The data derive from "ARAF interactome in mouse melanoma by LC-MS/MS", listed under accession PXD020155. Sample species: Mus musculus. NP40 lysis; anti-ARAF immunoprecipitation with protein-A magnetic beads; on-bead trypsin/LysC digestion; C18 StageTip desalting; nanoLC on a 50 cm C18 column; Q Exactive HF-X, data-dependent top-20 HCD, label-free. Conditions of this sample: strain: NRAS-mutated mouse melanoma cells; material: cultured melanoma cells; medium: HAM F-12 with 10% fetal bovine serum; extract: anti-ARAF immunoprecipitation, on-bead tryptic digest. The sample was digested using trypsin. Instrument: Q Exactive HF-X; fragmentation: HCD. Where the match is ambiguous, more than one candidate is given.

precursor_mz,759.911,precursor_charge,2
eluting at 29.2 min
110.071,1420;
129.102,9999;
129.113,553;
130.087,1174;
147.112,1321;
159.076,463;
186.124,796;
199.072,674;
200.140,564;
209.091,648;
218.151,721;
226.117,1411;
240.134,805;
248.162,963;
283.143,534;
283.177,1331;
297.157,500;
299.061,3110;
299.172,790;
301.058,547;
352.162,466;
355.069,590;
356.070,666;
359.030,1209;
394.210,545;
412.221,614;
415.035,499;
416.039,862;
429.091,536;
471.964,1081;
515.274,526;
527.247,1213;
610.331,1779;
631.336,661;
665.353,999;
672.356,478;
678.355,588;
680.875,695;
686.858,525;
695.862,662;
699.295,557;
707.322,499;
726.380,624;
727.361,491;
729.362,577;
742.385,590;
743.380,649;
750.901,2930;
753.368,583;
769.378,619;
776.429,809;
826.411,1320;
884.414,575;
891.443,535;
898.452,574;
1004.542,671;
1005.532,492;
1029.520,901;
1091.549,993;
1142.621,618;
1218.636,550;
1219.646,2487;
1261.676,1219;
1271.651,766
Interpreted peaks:
147.112 y1 +K
248.162 y2 +T
776.429 y6
891.443 y7 +D
1004.542 y8 +L
1261.676 y11 +GSI
631.336 y11^2+
680.875 y12^2+ +V
159.076 b2 +GT
515.274 b6
743.380 b8 +LD
1142.621 b11 +RKD
1271.651 b12 +E
686.858 b13^2+ +T
129.102 y1-H2O
130.087 y1-NH3
672.356 y12-NH3^2+
240.134 b3-H2O
297.157 b4-H2O
678.355 b13-NH3^2+
750.901 precursor-H2O^2+
129.113 imm(R)
First choice: GTVGSILDRKDETK (confident)
Chemical formula: C63H111N19O24; Monoisotopic mass: 1517.8049 Da; Protein: ATP-binding cassette sub-family E member 1 (Abce1, P61222); Observed mass: 1517.807 Da